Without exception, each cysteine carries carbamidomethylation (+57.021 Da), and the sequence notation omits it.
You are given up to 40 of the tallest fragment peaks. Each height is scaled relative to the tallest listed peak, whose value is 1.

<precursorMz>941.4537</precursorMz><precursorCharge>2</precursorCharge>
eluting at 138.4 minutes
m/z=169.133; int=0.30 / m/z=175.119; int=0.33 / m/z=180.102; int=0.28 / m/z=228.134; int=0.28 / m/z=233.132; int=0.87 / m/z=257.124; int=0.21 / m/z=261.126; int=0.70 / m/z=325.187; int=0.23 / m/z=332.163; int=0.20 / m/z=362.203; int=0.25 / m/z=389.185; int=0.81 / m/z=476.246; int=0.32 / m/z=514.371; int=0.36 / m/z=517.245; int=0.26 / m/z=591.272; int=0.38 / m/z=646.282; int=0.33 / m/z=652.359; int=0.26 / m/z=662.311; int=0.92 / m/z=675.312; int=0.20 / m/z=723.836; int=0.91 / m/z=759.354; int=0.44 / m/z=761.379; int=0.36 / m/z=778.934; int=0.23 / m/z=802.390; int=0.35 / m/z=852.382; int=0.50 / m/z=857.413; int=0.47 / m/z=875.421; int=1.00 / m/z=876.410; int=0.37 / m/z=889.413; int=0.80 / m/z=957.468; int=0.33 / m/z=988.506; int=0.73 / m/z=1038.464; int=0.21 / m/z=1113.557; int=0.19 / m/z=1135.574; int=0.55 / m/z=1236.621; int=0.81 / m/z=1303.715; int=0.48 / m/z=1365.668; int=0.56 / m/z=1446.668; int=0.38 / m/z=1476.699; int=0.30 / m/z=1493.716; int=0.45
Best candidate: M[+15.9949]IQQETFLNVADNSGAK
Conf.: firm, 99%
Modifications: oxidation on M1
Monoisotopic mass: 1880.8938 Da
Explained intensity: 62%
Bond coverage: 12 of 16
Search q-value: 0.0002
Residues the ladder does not order: M1-I2, S14-K17
Annotated peaks: 875.421: y9, 662.311: y7, 233.132: a2, 389.185: b3, 1236.621: y12, 988.506: y10, 261.126: b2, 1365.668: y13, 1135.574: y11, 857.413: y9-H2O, 1493.716: y14, 591.272: y6, 761.379: y8, 802.390: y15-H2O++, 646.282: b5, 476.246: y5, 1476.699: y14-NH3, 228.134: LN internal, 517.245: b4, 362.203: y4, 325.187: b3-CH4SO, 257.124: QQ internal

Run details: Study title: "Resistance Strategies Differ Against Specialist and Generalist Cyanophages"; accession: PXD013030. The sample: organism: Synechococcus; treatment: cyanophage infection. The enzyme used for digestion was trypsin. For these measurements the instrument was Q Exactive and fragmentation was done by HCD.